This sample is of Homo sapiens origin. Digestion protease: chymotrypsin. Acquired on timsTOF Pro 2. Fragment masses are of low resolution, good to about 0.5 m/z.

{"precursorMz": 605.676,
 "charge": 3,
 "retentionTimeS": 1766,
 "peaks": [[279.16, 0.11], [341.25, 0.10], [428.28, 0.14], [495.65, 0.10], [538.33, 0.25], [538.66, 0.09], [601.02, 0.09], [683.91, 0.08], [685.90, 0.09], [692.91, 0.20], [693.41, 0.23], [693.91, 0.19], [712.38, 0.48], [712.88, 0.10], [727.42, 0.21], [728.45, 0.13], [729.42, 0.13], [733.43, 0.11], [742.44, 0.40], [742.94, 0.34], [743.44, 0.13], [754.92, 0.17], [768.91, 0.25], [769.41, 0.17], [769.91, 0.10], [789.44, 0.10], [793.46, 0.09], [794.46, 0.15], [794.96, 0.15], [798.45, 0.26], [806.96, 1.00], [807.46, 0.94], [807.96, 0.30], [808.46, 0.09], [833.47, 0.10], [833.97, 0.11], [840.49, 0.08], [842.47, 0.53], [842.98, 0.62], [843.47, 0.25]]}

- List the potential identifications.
  LNLSGNKIKDLSTVEAL [near certain]

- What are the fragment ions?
  806.96 -> b(15) 2+; 842.47 -> b(16) 2+; 742.44 -> b(14) 2+; 727.42 -> b(7); 692.91 -> b(13) 2+; 794.46 -> y(15) 2+; 428.28 -> b(4); 341.25 -> b(3); 840.49 -> b(8)

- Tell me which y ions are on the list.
  y15.

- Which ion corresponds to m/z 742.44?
  The peak at m/z 742.44 belongs to b(14) 2+, i.e. the first 14 residues (LNLSGNKIKDLSTV), charge 2+.

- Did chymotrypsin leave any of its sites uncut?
  Missed cleavage count: 3; located after L1, L3 and L11.

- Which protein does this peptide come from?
  Acidic leucine-rich nuclear phosphoprotein 32 family member E (ANP32E, Q9BTT0), residues 93 to 109.